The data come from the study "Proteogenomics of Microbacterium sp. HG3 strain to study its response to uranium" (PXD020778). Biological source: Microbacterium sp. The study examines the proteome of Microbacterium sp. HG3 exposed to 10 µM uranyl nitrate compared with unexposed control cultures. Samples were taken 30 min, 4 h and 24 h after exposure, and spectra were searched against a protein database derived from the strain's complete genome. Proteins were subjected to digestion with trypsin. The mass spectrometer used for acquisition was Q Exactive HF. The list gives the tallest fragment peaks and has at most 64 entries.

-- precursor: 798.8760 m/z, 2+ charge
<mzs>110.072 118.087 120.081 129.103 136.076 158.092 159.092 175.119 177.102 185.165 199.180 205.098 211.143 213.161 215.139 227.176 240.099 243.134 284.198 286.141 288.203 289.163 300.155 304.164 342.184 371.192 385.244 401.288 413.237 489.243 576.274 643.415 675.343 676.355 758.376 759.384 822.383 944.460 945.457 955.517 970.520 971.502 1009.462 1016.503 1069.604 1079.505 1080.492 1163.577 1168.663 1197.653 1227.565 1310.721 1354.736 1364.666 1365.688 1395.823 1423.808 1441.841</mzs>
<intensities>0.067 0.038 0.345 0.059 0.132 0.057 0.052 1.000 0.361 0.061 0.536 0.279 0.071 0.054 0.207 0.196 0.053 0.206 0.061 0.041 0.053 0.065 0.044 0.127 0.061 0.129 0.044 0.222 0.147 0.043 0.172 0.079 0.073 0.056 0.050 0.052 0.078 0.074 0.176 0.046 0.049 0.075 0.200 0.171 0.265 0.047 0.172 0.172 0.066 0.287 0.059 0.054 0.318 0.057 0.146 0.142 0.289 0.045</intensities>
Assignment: LEQFAWM[Oxidation]VSAENR
Probability: 99%
Chemical formula: C70H105N19O22S; Matched intensity: 31%; Cleavages seen: 9 of 12; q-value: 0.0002; Observed mass: 1595.737 Da
Fragment annotation:
120.081,Imm-F
158.092,y1-NH3
159.092,Imm-W
175.119,y1
215.139,a2
243.134,b2
289.163,y2
371.192,b3
489.243,y4
576.274,y5
675.343,y6
758.376,y7-CH4SO
822.383,y7
944.460,y8-CH4SO
1079.505,y9
Probably mixed in: IIGEVTADRLEILR/2 at m/z 799.47, with b2 227.176, b3 284.198, y2 288.203, y3 401.288, b4 413.237, y5 643.415, b9 955.517, b11 1197.653